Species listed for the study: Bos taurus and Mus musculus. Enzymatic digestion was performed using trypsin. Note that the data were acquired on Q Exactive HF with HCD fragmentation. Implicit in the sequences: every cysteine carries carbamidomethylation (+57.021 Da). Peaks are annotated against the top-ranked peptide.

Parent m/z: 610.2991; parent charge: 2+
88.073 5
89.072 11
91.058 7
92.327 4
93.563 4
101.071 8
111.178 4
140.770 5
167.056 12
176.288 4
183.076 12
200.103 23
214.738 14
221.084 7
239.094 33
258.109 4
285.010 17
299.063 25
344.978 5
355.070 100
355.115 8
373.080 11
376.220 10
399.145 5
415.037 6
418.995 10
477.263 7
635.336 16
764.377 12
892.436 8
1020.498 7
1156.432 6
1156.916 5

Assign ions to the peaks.
376.220 y3, 477.263 y4, 635.336 y6, 764.377 y7, 892.436 y8, 1020.498 y9, 200.103 b2, 183.076 b2-NH3, 101.071 imm Q

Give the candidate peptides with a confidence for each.
AQQQESATTQK (confidence 99%)